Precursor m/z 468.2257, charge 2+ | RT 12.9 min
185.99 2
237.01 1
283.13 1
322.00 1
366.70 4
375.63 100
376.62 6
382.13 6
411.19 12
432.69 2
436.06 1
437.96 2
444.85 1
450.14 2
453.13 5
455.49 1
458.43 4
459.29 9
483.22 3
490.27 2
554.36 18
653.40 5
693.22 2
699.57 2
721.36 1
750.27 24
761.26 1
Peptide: GGAPVTMM(ox)R
Certainty: 80%
Other candidates: GGAPVTM(ox)MR (15%)
The peaks do not settle the modification site.
Protein: L-fucose isomerase (fucI, B2UN39)
Organism: Akkermansia muciniphila
Neutral mass: 934.437 Da
What each peak is (best match):
185.99 2 unknown
237.01 1 unknown
283.13 1 unknown
322.00 1 unknown
366.70 4 y6-H2O++
375.63 100 y6++
376.62 6 unknown
382.13 6 b5
411.19 12 y7++
432.69 2 unknown
436.06 1 unknown
437.96 2 unknown
444.85 1 unknown
450.14 2 unknown
453.13 5 y3
455.49 1 unknown
458.43 4 unknown
459.29 9 precursor-H2O++
483.22 3 b6
490.27 2 unknown
554.36 18 y4
653.40 5 y5
693.22 2 unknown
699.57 2 unknown
721.36 1 unknown
750.27 24 y6
761.26 1 b8

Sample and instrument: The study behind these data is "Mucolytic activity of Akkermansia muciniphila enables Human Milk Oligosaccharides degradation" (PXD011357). The sample originates from Akkermansia muciniphila ATCC BAA-835. The sample: strain: Muc T (ATCC BAA-835); material: cells; genotype: wild type; medium: basal medium with 0.5% purified mucin; time: 15 h. The protease here was trypsin. MS/MS on LTQ Orbitrap, fragmentation by CID. Fragment tolerance: 0.5 m/z.